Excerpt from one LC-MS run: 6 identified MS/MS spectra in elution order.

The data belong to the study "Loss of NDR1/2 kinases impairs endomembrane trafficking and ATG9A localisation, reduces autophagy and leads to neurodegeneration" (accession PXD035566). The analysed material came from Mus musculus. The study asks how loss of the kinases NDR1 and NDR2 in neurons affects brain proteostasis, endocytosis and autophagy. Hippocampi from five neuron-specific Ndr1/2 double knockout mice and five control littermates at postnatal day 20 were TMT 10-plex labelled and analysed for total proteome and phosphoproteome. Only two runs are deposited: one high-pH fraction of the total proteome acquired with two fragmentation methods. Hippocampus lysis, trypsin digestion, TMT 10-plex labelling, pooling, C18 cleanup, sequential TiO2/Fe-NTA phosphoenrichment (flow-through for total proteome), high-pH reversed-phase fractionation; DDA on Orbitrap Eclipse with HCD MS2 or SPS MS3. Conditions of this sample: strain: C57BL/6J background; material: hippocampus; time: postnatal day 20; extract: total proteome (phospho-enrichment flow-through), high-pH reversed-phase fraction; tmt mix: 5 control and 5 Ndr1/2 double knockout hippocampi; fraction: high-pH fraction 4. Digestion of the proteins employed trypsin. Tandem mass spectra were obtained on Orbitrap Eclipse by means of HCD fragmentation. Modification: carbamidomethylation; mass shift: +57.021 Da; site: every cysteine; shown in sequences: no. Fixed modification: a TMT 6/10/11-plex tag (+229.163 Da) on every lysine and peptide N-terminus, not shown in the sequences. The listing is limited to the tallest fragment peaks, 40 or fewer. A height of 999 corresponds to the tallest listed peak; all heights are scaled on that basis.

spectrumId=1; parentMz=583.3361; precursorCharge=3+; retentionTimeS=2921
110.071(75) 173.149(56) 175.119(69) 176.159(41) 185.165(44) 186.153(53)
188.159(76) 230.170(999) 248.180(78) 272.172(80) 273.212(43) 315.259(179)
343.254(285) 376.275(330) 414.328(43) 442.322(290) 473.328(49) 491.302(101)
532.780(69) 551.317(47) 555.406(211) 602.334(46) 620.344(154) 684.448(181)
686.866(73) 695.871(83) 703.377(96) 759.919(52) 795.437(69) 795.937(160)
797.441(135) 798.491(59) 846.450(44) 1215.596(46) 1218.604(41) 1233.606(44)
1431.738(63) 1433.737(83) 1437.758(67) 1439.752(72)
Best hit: IVLENSSREDK 99%
Mods: only the fixed ones; Monoisotopic mass: 1746.9882 Da; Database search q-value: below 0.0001; Residues whose order the peaks leave open: S6-R8
Matched peaks: y1 376.275, y2 491.302, y3 620.344, y7(2+) 532.780, y10(2+) 703.377, b1 343.254, b2 442.322, b3 555.406, b4 684.448, b5 798.491, b10(2+) 686.866, y3-H2O 602.334, y5-NH3 846.450, a1 315.259, a2 414.328, tag ion 230.170

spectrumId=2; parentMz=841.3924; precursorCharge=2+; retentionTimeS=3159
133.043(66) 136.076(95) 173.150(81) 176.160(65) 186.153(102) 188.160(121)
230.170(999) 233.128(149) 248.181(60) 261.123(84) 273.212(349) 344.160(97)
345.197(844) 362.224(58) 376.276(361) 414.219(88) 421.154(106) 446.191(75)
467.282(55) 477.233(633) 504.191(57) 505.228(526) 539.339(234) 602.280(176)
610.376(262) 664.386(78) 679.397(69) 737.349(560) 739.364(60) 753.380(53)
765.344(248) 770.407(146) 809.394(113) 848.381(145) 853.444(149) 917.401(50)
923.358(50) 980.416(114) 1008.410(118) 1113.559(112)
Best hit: DCPYM(+15.99)CAYK 99%
Mods: oxidation on M5; Monoisotopic mass: 1680.7716 Da; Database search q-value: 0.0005; Source protein: Phosphatidylinositol transfer protein alpha isoform (Pitpna, P53810); Residues whose order the peaks leave open: none
Matched peaks: y1 376.276, y2 539.339, y3 610.376, y4 770.407, b1 345.197, b2 505.228, b3 602.280, b4 765.344, y4-NH3 753.380, y5-CH4SO 853.444, y7-CH4SO 1113.559, b5-CH4SO 848.381, b6-CH4SO 1008.410, a2 477.233, a4 737.349, p-CH4SO(2+) 809.394, int PY-CO 233.128, int PY 261.123, int CPY 421.154, C(cam) immonium 133.043, Y immonium 136.076, tag ion 230.170

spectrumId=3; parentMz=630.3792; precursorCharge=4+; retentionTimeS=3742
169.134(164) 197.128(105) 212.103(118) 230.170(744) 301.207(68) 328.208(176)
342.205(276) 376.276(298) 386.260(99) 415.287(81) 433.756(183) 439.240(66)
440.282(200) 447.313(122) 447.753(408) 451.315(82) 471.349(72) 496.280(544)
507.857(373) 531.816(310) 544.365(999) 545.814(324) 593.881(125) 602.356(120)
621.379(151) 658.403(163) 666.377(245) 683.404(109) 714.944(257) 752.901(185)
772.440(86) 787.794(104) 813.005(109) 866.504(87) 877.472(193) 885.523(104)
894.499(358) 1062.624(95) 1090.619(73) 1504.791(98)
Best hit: ARPEPNPVIEGDLKPAK 99%
Mods: only the fixed ones; Monoisotopic mass: 2517.4887 Da; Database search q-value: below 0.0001; Source protein: NADH dehydrogenase [ubiquinone] 1 alpha subcomplex subunit 8 (Ndufa8, Q9DCJ5); Residues whose order the peaks leave open: R2-E4, P5-N6, G11-D12
Matched peaks: y1 376.276, y2 447.313, y3 544.365, y4(2+) 451.315, y5(2+) 507.857, y7(2+) 593.881, y8(2+) 658.403, y9(2+) 714.944, y11(2+) 813.005, b1 301.207, b4 683.404, b4(2+) 342.205, b6 894.499, b6(2+) 447.753, b7(2+) 496.280, b8 1090.619, b8(2+) 545.814, b9(2+) 602.356, b12 1504.791, b12(2+) 752.901, b2-NH3 440.282, b4-NH3 666.377, b6-NH3 877.472, b6-NH3(2+) 439.240, a6 866.504, a8 1062.624, int PV-CO 169.134, int PV 197.128, int PN 212.103, int LK 471.349, tag ion 230.170

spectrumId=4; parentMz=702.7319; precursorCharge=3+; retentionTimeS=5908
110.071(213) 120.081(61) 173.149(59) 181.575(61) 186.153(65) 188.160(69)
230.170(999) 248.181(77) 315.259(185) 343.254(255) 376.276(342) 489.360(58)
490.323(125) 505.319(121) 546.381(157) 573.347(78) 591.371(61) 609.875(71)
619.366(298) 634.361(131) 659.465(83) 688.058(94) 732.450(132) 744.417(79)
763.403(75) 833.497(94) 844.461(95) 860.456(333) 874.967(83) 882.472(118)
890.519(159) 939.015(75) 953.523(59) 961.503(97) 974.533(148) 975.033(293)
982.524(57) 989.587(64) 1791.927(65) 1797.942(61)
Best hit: LFELTGVRTPEEEK 99%
Mods: only the fixed ones; Monoisotopic mass: 2105.1774 Da; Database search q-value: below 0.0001; Source protein: VIP36-like protein (Lman2l, P59481); Residues whose order the peaks leave open: none
Matched peaks: y1 376.276, y2 505.319, y3 634.361, y4 763.403, y5 860.456, y6 961.503, y11(2+) 744.417, y13(2+) 882.472, b1 343.254, b2 490.323, b3 619.366, b4 732.450, b5 833.497, b6 890.519, b7 989.587, b8(2+) 573.347, a1 315.259, a3 591.371, F immonium 120.081, tag ion 230.170

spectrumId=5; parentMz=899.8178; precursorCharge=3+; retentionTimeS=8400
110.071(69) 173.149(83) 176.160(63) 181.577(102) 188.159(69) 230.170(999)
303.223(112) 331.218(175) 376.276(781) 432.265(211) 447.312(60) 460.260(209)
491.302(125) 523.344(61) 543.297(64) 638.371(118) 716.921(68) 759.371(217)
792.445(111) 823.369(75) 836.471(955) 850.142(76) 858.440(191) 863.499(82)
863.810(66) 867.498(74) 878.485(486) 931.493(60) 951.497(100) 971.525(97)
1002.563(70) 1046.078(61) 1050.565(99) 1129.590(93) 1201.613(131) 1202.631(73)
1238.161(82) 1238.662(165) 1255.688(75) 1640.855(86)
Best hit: TEM(+15.99)SEVLTEILRVDPTFDK 99%
Mods: oxidation on M3; Monoisotopic mass: 2696.4348 Da; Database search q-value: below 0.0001; Source protein: Mitochondrial import inner membrane translocase subunit TIM44 (Timm44, O35857); Residues whose order the peaks leave open: V6-E9, I10-R12, P15-T16
Matched peaks: y1 376.276, y2 491.302, y3 638.371, y5 836.471, y6 951.497, y7 1050.565, y10(2+) 716.921, y15(2+) 1002.563, y16(2+) 1046.078, b1 331.218, b2 460.260, b5 823.369, b14(2+) 931.493, b3-CH4SO 543.297, b5-CH4SO 759.371, b6-CH4SO 858.440, b7-CH4SO 971.525, b9-CH4SO 1201.613, a1 303.223, a2 432.265, p-CH4SO(3+) 878.485, tag ion 230.170

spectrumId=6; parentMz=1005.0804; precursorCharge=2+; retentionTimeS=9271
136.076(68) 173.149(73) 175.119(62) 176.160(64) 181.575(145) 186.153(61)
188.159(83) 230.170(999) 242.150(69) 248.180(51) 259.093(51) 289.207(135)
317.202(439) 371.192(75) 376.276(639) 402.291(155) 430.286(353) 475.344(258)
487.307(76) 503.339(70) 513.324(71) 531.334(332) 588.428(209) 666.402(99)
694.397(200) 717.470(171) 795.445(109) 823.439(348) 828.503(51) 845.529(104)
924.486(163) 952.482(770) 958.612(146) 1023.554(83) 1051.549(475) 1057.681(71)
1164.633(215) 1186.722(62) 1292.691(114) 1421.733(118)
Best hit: SLTYEEVLQELVK 99%
Mods: only the fixed ones; Monoisotopic mass: 2008.1498 Da; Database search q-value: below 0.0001; Source protein: Rab11 family-interacting protein 2 (Rab11fip2, G3XA57); Residues whose order the peaks leave open: none
Matched peaks: y1 376.276, y2 475.344, y3 588.428, y4 717.470, y5 845.529, y6 958.612, y7 1057.681, y8 1186.722, b1 317.202, b2 430.286, b3 531.334, b4 694.397, b5 823.439, b6 952.482, b7 1051.549, b8 1164.633, b9 1292.691, b10 1421.733, y5-NH3 828.503, b3-H2O 513.324, a1 289.207, a2 402.291, a3 503.339, a4 666.402, a5 795.445, a6 924.486, a7 1023.554, int LQ 242.150, int EE 259.093, int LQE 371.192, Y immonium 136.076, tag ion 230.170